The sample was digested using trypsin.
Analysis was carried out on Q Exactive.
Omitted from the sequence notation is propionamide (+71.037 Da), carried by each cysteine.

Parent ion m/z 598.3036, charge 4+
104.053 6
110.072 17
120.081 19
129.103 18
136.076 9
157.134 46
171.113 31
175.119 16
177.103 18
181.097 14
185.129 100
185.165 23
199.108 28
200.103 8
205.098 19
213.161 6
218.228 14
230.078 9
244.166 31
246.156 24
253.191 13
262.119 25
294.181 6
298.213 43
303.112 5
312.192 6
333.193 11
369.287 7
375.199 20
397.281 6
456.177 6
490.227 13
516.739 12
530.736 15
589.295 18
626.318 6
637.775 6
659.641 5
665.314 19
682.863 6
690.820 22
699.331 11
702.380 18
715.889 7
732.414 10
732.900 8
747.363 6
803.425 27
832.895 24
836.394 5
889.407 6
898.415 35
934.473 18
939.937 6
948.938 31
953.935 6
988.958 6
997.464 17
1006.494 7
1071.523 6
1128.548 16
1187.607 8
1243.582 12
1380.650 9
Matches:
  IALVPTMGNLHDGHMTLVDEAR (prob. 99%)
Modified residues: none | Elemental formula: C102H168N30O32S2 | Theoretical neutral mass: 2389.1882 Da | Bond coverage: 19 of 21 | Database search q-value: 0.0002 | Measured neutral mass: 2389.185 Da
Fragment ions:
  185.129 b2
  157.134 a2
  298.213 b3
  898.415 y16++
  171.113 internal PT-CO
  948.938 y17++
  199.108 internal PT
  803.425 y7
  832.895 y15++
  246.156 y2
  185.165 internal LV-CO
  690.820 y12++
  375.199 y3
  665.314 y18+++
  702.380 y6
  589.295 y5
  934.473 y8
  110.072 immonium H
  997.464 y18++
  175.119 y1
  1128.548 y10
  181.097 internal PT-H2O
  490.227 y4
  1243.582 y11
  369.287 a4
  1071.523 y9
  104.053 immonium M
  213.161 internal LV
  889.407 y16-H2O++
  988.958 y18-NH3++
  397.281 b4
  747.363 y13++
  939.937 y17-H2O++
  303.112 internal MGN
Probable co-eluting peptide: GFGVPTLIAVHPENDPK [z=3] - b2 205.098, y2 244.166, b3 262.119, y6 699.331, y7 836.394, y9 1006.494